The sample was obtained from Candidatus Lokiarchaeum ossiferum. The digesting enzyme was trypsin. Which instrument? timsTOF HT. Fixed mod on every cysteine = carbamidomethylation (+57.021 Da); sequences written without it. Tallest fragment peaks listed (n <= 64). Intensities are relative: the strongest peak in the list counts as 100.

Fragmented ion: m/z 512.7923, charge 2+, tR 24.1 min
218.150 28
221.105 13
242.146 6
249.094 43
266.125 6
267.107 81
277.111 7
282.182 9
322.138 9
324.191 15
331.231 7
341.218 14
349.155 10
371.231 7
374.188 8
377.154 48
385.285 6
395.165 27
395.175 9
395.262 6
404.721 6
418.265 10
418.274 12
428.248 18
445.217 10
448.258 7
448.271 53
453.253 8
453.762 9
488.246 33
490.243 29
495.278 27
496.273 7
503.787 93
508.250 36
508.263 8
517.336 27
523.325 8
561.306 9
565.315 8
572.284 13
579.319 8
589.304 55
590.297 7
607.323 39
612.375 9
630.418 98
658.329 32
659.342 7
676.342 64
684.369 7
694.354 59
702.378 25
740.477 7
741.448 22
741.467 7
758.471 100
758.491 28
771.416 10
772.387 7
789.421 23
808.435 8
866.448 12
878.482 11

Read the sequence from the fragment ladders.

With a charge of 2+, the precursor at m/z 512.7923 amounts to 1023.570 Da as a neutral molecule.

y ladder (C-terminus first), start = water + proton (19.018):
y2 218.150: +199.132 = a gap consistent with A + K
y3 331.231: +113.081 = L/I
y4 418.265: +87.034 = S
y5 517.336: +99.071 = V
y6 630.418: +113.082 = L/I
y7 758.471: +128.053 = Q
Last y -> MH+ (whole peptide): 266.11 = a gap consistent with E + H

The b series goes from the N-terminus, and its starting value is a proton (1.007):
b2 267.107: +266.100 = a gap consistent with E + H
b3 395.165: +128.058 = Q
b4 508.250: +113.085 = L/I
b5 607.323: +99.073 = V
b6 694.354: +87.031 = S
b8 878.482: +184.128 = a gap consistent with A + L/I
Whole peptide (MH+, less water) minus the last b ion: 128.08 = K

Joining the ladders at b 878.482 and y 218.150: 71.05 = A

What the steps support is {266.100}QLVSLAK; they leave the rest open. Mass does not tell L from I, so L stands for either.

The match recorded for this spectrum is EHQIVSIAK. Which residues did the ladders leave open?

266.100: EH, 266.102 by calculation
The peptide's calculated mass is 1023.571 Da.

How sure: very strong
Peak labels: y7 758.471, y6 630.418, precursor-H2O^2 503.787, b2 267.107, b6-H2O 676.342, b6 694.354, b5-H2O 589.304, y8^2 448.271, b3-H2O 377.154, b2-H2O 249.094, b5 607.323, b4 508.250, b4-H2O 490.243, y2 218.150, b3 395.165, y5 517.336, b7-H2O 789.421, y7-NH3 741.448, int QIVS 428.248, int QIV 341.218, b8 878.482, y4 418.265, a5 579.319, b5-NH3 590.297, y3 331.231, y7-H2O 740.477, y7-NH3^2 371.231, int HQ 266.125